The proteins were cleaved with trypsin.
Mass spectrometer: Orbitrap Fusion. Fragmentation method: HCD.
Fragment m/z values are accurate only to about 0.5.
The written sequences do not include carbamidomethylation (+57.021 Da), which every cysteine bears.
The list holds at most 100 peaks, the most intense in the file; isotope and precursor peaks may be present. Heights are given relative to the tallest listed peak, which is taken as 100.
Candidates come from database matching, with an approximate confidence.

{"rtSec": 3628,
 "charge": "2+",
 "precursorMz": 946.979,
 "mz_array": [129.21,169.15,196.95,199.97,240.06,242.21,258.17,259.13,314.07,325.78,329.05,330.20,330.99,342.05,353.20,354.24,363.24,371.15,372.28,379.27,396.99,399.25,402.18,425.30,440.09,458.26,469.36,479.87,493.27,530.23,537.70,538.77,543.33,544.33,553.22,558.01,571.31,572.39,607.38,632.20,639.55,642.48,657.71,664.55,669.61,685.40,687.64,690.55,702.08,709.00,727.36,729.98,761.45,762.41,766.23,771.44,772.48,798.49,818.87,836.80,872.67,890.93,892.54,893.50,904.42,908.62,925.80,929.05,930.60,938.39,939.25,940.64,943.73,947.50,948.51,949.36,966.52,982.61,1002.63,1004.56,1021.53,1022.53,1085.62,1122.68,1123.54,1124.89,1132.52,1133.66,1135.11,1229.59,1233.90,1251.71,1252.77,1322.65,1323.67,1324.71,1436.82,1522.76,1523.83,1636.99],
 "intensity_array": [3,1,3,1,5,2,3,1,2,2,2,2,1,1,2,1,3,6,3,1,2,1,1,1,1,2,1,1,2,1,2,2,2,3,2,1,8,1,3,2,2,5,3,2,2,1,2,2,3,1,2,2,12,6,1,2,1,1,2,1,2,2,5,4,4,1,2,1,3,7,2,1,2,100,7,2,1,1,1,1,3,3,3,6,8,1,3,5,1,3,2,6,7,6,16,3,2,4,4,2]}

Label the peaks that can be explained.
  240.06 b(2)-H2O+
  258.17 b(2)+
  353.20 b(3)-H2O+
  363.24 y(3)+
  371.15 b(3)+
  458.26 b(4)+
  543.33 a(5)+
  571.31 b(5)+
  572.39 b(5)+ M+1
  607.38 y(5)+
  642.48 b(6)+
  664.55 y(6)+
  761.45 y(7)+
  762.41 y(7)+ M+1
  766.23 b(14)++
  771.44 b(7)+
  772.48 b(7)+ M+1
  872.67 b(8)+
  892.54 y(8)+
  938.39 precursor-H2O++
  1004.56 y(9)-NH3+
  1021.53 y(9)+
  1122.68 y(10)+
  1132.52 b(10)+
  1229.59 b(11)+
  1251.71 y(11)+
  1322.65 y(12)+
  1522.76 y(14)+
  1523.83 y(14)+ M+1

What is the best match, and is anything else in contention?
KEISIAETEMPGLMSTR (confidence 99%)

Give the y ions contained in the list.
y3, y5, y6, y7, y8, y9, y10, y11, y12 and y14.

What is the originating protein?
Adenosylhomocysteinase (ahcY, A9VYP7), residues 20 to 36.

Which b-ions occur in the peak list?
b2, b3, b4, b5, b6, b7, b8, b10, b11 and b14.

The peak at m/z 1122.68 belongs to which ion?
That's y(10)+ at m/z 1122.68, in other words the last 10 residues (TEMPGLMSTR), charge 1+.